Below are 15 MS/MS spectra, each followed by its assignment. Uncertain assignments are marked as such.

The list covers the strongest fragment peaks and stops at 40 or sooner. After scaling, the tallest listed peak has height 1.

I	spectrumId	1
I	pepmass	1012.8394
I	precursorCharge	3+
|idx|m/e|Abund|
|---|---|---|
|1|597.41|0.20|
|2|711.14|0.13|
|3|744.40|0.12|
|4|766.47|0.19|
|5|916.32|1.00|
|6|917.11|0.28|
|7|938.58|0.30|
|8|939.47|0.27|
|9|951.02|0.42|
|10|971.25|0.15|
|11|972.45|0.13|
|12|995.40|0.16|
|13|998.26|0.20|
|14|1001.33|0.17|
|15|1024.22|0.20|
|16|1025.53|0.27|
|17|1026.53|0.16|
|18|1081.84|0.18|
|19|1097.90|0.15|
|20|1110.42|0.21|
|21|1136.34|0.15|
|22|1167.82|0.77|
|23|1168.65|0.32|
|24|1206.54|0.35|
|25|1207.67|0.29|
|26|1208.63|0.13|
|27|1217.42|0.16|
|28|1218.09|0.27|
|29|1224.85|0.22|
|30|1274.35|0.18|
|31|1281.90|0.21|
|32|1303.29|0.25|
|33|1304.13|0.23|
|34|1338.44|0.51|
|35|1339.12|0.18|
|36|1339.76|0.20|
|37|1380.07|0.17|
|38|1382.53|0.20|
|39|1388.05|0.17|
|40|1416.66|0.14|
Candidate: DM(ox)SLFKPEELPPELGLQASGDYQLSQK
Posterior probability: 0.90
Assignments: y6 at 766.47; y8 at 938.58; y9 at 1025.53; y11 at 1224.85; y17^2 at 916.32; y25^2 at 1388.05; b10 at 1206.54; b17^2 at 971.25; b21^2 at 1136.34; b23^2 at 1281.90; b24^2 at 1338.44; y9 M+1 at 1026.53; b10 M+1 at 1207.67

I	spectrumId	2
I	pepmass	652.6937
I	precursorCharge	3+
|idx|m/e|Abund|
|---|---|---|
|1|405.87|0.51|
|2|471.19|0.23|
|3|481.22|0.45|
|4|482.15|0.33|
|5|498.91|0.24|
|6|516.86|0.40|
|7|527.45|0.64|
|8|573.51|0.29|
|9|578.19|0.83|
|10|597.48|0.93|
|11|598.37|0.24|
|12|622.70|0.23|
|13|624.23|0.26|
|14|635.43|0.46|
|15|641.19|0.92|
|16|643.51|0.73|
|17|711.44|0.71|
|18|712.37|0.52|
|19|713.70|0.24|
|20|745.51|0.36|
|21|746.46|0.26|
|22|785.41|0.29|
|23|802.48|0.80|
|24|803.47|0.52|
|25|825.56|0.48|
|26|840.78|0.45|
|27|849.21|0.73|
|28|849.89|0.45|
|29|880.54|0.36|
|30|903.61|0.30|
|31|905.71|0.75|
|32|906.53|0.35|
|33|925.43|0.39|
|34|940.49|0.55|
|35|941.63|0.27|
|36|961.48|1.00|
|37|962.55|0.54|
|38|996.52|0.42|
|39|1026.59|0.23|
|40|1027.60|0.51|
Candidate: IQDIEIIDLTGSGNNILK
Posterior probability: 0.90
Assignments: y7 at 745.51; y8 at 802.48; y9 at 903.61; y12^2 at 622.70; b7 at 825.56; b8 at 940.49; b9^2 at 527.45; b10^2 at 578.19; b16^2 at 849.21; b17^2 at 905.71; y8-NH3 at 785.41; b11-H2O^2 at 597.48; y8 M+1 at 803.47; b8 M+1 at 941.63

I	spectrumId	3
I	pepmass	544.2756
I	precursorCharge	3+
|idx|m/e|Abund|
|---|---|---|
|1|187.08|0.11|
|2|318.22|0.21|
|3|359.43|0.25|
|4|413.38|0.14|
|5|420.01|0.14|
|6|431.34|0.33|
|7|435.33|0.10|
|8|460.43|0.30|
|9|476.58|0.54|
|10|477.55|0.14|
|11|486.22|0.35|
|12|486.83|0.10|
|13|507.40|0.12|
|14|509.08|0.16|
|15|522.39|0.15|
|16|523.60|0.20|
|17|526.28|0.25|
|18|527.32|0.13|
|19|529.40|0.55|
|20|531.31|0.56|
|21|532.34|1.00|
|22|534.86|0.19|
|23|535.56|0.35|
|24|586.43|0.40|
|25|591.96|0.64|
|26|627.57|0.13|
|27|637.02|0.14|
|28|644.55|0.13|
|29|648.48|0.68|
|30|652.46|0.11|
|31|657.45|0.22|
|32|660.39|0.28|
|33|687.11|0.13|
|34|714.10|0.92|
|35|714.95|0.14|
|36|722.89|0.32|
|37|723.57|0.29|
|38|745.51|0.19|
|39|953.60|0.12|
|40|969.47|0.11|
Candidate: GEMIDNPETIATAIR
Posterior probability: 0.99
Assignments: y3 at 359.43; y4 at 460.43; y5 at 531.31; y6 at 644.55; y7 at 745.51; y9^2 at 486.22; y12^2 at 657.45; y13^2 at 722.89; b2 at 187.08; b3 at 318.22; b4 at 431.34; b6 at 660.39; b11^2 at 586.43; b12^2 at 637.02; y9-H2O at 953.60; b4-H2O at 413.38; b9-H2O at 969.47

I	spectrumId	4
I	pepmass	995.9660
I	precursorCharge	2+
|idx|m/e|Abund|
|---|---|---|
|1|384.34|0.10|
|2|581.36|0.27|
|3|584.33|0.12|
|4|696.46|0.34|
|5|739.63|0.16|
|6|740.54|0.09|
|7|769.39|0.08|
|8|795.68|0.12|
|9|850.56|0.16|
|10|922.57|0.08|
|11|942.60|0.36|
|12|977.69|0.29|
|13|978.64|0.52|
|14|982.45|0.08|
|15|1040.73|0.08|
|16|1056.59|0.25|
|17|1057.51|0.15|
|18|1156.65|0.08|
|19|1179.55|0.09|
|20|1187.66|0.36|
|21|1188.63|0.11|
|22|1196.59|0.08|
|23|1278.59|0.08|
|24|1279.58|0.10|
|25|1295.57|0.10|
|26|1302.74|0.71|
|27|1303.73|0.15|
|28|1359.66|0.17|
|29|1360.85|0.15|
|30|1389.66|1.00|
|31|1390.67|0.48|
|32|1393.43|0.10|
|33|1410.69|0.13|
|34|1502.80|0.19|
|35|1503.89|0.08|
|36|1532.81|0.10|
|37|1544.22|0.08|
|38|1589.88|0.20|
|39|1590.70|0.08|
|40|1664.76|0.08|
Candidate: WSQSLSDMNFVDGTIYK
Posterior probability: 0.99
Assignments: y5 at 581.36; y6 at 696.46; y8 at 942.60; y9 at 1056.59; y10 at 1187.66; y11 at 1302.74; y12 at 1389.66; y13 at 1502.80; y14 at 1589.88; b10 at 1196.59; b11 at 1295.57; b12 at 1410.69; y15-H2O^2 at 850.56; b3-H2O at 384.34; b5-H2O at 584.33; b10-NH3 at 1179.55; b11-NH3 at 1278.59; b15-NH3 at 1664.76; y14^2 or y7 at 795.68; y9 M+1 at 1057.51; y10 M+1 at 1188.63; y11 M+1 at 1303.73; y12 M+1 at 1390.67; y13 M+1 at 1503.89; y14 M+1 at 1590.70

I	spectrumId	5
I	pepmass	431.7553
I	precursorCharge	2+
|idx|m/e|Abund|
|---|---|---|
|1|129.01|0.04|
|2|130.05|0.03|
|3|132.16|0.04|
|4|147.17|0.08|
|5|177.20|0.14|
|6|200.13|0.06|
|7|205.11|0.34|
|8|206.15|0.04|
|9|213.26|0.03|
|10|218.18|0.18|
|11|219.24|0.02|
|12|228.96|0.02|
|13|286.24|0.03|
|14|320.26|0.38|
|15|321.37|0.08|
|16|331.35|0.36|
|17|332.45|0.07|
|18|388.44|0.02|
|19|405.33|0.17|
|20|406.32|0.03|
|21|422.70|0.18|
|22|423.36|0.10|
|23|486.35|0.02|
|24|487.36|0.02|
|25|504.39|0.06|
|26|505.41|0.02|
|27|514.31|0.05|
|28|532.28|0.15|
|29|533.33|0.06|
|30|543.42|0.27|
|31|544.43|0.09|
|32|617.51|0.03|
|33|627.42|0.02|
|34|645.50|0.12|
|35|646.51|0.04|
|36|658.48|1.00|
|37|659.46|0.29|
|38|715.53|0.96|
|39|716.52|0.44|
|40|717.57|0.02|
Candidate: FGDLVLAK
Posterior probability: 0.99
Assignments: y1 at 147.17; y2 at 218.18; y3 at 331.35; y5 at 543.42; y6 at 658.48; y7 at 715.53; b2 at 205.11; b3 at 320.26; b5 at 532.28; b6 at 645.50; y2-H2O at 200.13; b5-H2O at 514.31; b6-H2O at 627.42; a2 at 177.20; a4 at 405.33; a5 at 504.39; a6 at 617.51; precursor-H2O^2 at 422.70; b5 M+1 at 533.33; y5 M+1 at 544.43; b6 M+1 at 646.51; y6 M+1 at 659.46

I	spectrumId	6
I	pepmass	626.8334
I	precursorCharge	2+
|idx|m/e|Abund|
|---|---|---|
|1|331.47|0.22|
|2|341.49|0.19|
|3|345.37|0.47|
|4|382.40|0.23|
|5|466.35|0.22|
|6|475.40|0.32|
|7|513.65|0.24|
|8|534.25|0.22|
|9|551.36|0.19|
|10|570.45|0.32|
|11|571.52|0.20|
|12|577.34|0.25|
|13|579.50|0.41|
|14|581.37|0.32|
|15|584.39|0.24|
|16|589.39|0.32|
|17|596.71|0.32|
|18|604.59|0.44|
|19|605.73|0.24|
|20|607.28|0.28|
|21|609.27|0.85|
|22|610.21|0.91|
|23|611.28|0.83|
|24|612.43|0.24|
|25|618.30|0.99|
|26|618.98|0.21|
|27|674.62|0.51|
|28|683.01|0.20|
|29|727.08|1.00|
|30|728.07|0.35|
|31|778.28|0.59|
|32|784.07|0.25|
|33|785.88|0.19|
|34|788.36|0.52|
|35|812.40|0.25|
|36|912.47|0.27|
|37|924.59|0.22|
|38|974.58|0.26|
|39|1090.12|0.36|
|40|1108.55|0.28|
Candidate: AQEHLAQTLNK
Posterior probability: 0.80
Assignments: y4 at 475.40; y6 at 674.62; y8 at 924.59; b4 at 466.35; b5 at 579.50; b9-H2O at 974.58; precursor-H2O^2 at 618.30

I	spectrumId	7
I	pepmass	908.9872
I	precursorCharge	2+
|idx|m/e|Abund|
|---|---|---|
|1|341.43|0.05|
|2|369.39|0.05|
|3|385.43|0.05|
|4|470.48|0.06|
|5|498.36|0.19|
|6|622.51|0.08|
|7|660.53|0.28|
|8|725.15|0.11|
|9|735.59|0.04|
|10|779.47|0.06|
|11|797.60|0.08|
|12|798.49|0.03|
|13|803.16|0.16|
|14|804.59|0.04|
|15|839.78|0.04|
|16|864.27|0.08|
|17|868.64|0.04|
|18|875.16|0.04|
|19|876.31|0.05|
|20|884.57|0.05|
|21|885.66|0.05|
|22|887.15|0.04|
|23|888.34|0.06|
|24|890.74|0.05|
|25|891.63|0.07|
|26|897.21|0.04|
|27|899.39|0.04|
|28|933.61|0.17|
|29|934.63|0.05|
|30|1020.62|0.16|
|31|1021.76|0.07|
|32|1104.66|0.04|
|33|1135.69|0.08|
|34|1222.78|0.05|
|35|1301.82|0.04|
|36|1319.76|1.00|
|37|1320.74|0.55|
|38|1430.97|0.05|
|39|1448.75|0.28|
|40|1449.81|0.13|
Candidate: VIGVEPSDSPTLYQALK
Posterior probability: 0.99
Assignments: y5 at 622.51; y6 at 735.59; y8 at 933.61; y9 at 1020.62; y10 at 1135.69; y11 at 1222.78; y12 at 1319.76; y12^2 at 660.53; y13 at 1448.75; y13^2 at 725.15; y15^2 at 803.16; b4 at 369.39; b5 at 498.36; b8 at 797.60; b9 at 884.57; y12-H2O at 1301.82; b8-H2O at 779.47; a4 at 341.43; a5 at 470.48; b8 M+1 at 798.49; y8 M+1 at 934.63; y9 M+1 at 1021.76; y12 M+1 at 1320.74; y13 M+1 at 1449.81

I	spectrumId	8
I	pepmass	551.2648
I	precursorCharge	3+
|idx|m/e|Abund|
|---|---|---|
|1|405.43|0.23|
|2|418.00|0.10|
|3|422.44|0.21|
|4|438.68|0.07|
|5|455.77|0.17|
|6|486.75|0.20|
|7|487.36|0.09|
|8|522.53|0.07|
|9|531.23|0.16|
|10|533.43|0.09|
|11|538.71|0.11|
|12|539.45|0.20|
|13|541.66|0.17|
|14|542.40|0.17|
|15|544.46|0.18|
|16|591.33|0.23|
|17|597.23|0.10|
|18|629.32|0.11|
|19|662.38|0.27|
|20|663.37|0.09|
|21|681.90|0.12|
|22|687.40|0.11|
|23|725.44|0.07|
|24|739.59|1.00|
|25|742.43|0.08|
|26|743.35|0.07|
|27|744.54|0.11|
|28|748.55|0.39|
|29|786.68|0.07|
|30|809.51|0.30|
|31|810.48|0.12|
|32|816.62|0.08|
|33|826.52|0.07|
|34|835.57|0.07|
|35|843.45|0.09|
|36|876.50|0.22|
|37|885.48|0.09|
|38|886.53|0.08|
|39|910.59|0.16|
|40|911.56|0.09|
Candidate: GVDDNQLTFADETVK
Posterior probability: 0.90
Assignments: y5 at 591.33; y6 at 662.38; y7 at 809.51; y7^2 at 405.43; y8 at 910.59; y8^2 at 455.77; y13^2 at 748.55; b6 at 629.32; b7 at 742.43; b8 at 843.45; b8^2 at 422.44; b10^2 at 531.23; y13-H2O^2 at 739.59; b7-NH3 at 725.44; b9-H2O^2 at 486.75; b10-H2O^2 at 522.53; b14-H2O^2 at 744.54; y6 M+1 at 663.37; y7 M+1 at 810.48; y8 M+1 at 911.56

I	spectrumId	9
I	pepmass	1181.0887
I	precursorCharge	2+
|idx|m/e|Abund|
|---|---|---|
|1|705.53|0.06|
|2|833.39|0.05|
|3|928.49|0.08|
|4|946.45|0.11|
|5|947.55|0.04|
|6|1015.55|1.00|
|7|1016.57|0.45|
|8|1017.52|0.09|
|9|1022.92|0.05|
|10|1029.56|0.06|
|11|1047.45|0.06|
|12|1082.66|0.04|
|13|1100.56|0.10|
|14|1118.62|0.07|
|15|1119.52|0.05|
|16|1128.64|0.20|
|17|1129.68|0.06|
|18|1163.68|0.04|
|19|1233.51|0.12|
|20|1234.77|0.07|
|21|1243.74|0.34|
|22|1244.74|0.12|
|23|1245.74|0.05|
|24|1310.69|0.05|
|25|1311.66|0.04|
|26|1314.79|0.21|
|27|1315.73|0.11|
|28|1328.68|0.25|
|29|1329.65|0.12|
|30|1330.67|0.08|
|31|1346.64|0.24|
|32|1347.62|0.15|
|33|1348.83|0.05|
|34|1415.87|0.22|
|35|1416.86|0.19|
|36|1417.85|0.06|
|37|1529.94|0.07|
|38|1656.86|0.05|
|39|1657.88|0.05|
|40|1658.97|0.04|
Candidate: DTTLGSEEITADIPNVSESALAK
Posterior probability: 0.90
Assignments: y7 at 705.53; y10 at 1015.55; y11 at 1128.64; y12 at 1243.74; y13 at 1314.79; y14 at 1415.87; b8 at 833.39; b9 at 946.45; b10 at 1047.45; b11 at 1118.62; b12 at 1233.51; b13 at 1346.64; b16 at 1656.86; b9-H2O at 928.49; b10-H2O at 1029.56; b11-H2O at 1100.56; b13-H2O at 1328.68; b9 M+1 at 947.55; y10 M+1 at 1016.57; b11 M+1 at 1119.52; y11 M+1 at 1129.68; y12 M+1 at 1244.74; y13 M+1 at 1315.73; b13-H2O M+1 at 1329.65; b13 M+1 at 1347.62; y14 M+1 at 1416.86

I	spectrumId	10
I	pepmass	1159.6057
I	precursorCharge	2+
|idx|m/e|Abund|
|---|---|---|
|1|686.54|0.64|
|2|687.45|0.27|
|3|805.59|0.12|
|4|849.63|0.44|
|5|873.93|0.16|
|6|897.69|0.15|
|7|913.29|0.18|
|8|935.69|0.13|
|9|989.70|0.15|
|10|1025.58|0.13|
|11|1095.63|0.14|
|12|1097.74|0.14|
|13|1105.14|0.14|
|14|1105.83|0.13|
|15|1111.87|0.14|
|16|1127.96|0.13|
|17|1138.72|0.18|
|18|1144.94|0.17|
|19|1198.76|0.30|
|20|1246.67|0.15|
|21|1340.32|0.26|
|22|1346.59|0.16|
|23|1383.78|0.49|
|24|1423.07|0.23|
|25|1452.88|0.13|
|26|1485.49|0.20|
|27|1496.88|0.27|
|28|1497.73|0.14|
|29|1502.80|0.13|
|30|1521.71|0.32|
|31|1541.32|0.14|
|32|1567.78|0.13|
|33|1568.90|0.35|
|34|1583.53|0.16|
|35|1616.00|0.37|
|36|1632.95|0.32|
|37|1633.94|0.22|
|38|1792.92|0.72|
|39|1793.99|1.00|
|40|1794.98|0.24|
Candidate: LGVANAPQALNADYAYPISELK
Posterior probability: 0.90
Assignments: y6 at 686.54; y7 at 849.63; y10 at 1198.76; y12 at 1383.78; y13 at 1496.88; y14 at 1567.78; y16 at 1792.92; y18^2 at 989.70; b10 at 935.69; b16 at 1632.95; b9-NH3 at 805.59; b15-NH3 at 1452.88; y6 M+1 at 687.45; y13 M+1 at 1497.73; b16 M+1 at 1633.94

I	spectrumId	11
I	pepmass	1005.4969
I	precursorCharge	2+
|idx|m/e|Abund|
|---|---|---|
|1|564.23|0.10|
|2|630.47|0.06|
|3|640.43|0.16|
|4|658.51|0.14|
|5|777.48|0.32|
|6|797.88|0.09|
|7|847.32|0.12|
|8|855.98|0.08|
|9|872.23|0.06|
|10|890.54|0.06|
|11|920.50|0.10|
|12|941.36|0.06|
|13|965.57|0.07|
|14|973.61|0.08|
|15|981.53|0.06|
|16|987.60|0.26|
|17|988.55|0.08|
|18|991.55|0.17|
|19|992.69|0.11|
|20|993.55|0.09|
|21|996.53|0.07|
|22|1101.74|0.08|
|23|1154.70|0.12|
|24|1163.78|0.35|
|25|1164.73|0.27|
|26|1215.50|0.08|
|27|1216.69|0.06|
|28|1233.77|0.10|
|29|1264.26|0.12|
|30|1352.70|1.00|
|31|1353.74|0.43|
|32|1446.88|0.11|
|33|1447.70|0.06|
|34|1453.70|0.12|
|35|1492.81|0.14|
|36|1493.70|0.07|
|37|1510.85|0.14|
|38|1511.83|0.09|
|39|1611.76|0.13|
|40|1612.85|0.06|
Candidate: AVEVTGTPTYTINVGNMDK
Posterior probability: 0.99
Assignments: y5 at 564.23; y7 at 777.48; y8 at 890.54; y9 at 991.55; y10 at 1154.70; y12 at 1352.70; y13 at 1453.70; y14 at 1510.85; y15 at 1611.76; y16^2 at 855.98; y17^2 at 920.50; b7 at 658.51; b12 at 1233.77; b14 at 1446.88; y9-H2O at 973.61; y14-H2O at 1492.81; b7-H2O at 640.43; a7 at 630.47; precursor-H2O^2 at 996.53; y9 M+1 at 992.69; y12 M+1 at 1353.74; b14 M+1 at 1447.70; y14-H2O M+1 at 1493.70; y14 M+1 at 1511.83; y15 M+1 at 1612.85

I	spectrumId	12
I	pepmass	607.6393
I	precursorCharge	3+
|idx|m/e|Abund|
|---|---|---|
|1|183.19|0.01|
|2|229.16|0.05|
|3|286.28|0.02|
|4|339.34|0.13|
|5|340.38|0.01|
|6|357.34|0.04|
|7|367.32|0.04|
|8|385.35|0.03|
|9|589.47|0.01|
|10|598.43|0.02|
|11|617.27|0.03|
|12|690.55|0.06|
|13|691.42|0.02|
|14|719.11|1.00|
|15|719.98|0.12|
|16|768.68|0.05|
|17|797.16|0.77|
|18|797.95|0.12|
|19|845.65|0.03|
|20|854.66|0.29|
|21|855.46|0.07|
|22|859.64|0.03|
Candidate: IDGVGFDILQDESEKR
Posterior probability: 0.90
Assignments: y10^2 at 617.27; y11^2 at 690.55; y12^2 at 719.11; y13^2 at 768.68; y14^2 at 797.16; y15^2 at 854.66; b2 at 229.16; b4 at 385.35; b6 at 589.47; y15-H2O^2 at 845.65; b4-H2O at 367.32; a4 at 357.34

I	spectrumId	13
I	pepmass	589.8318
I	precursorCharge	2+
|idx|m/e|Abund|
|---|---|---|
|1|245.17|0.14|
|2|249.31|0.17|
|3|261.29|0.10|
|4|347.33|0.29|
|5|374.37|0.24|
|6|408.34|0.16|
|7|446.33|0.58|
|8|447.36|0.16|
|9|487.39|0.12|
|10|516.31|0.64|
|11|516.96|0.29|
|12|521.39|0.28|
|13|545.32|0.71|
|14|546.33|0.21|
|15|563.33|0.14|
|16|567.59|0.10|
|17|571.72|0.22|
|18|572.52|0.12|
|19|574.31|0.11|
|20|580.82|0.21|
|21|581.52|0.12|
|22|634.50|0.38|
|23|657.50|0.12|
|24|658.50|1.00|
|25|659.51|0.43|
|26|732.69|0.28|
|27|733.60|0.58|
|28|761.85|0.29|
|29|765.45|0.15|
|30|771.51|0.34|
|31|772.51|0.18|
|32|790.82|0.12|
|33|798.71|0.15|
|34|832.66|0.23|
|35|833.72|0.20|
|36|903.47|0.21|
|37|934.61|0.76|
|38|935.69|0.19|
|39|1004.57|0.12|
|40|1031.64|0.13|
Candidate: FPYLLVVGDR
Posterior probability: 0.99
Assignments: y3 at 347.33; y4 at 446.33; y5 at 545.32; y6 at 658.50; y7 at 771.51; y8 at 934.61; y9 at 1031.64; y9^2 at 516.31; b2 at 245.17; b3 at 408.34; b4 at 521.39; b5 at 634.50; b6 at 733.60; b7 at 832.66; b9 at 1004.57; precursor-H2O^2 at 580.82; y4 M+1 at 447.36; y5 M+1 at 546.33; y6 M+1 at 659.51; y7 M+1 at 772.51; y8 M+1 at 935.69

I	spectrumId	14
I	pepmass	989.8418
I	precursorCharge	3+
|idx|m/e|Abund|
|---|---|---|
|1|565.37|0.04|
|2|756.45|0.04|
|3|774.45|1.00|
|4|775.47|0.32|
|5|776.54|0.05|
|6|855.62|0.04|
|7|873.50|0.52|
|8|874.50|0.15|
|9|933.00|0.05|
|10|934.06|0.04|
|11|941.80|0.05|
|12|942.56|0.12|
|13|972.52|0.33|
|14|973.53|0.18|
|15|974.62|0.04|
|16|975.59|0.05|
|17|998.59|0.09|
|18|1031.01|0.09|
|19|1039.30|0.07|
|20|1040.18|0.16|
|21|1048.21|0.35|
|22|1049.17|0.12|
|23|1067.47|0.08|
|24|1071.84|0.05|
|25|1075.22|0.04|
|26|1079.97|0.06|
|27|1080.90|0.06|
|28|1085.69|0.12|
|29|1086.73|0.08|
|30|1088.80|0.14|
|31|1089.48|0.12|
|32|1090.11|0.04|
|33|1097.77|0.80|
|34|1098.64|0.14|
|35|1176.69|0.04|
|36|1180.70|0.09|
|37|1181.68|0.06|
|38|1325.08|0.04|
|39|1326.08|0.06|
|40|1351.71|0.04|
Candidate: DNAEWKPLLIDENTNEIVVPTGTVGSR
Posterior probability: 0.90
Assignments: y8 at 774.45; y9 at 873.50; y10 at 972.52; y11 at 1085.69; y22^2 at 1176.69; b9 at 1067.47; b10 at 1180.70; b18^2 at 1048.21; b19^2 at 1097.77; y8-H2O at 756.45; b16-H2O^2 at 933.00; b19-H2O^2 at 1088.80; b17^2 or y19-H2O^2 at 998.59; y8 M+1 at 775.47; y9 M+1 at 874.50; y10 M+1 at 973.53; y11 M+1 at 1086.73; b10 M+1 at 1181.68

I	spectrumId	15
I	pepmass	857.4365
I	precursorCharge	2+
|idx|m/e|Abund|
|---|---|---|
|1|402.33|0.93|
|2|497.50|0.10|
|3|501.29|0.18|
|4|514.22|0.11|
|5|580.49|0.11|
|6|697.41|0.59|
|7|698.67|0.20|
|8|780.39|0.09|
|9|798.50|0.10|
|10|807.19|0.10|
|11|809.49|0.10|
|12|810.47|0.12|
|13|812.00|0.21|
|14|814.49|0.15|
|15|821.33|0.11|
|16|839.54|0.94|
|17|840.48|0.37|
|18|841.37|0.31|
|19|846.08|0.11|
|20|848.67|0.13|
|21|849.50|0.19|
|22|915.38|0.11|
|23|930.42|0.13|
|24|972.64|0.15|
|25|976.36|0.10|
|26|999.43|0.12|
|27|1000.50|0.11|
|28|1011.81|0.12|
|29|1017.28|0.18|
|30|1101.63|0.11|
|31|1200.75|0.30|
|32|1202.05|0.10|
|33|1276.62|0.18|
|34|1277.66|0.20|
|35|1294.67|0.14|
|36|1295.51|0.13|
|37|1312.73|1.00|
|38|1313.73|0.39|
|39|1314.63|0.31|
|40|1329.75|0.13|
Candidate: AQNAEVESSTPVVPASK
Posterior probability: 0.99
Assignments: y4 at 402.33; y5 at 501.29; y7 at 697.41; y8 at 798.50; y10 at 972.64; y11 at 1101.63; y12 at 1200.75; y13 at 1329.75; b5 at 514.22; b13 at 1312.73; b10-H2O at 999.43; b13-H2O at 1294.67; precursor-H2O^2 at 848.67; b13-H2O M+1 at 1295.51; b13 M+1 at 1313.73

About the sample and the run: Species listed for the study: Bathymodiolus thermophilus and Bathymodiolus azoricus. Recorded for this sample: material: gill tissue. The proteins had been digested by trypsin. Fragments were measured at unit resolution, so match them within 0.5 m/z.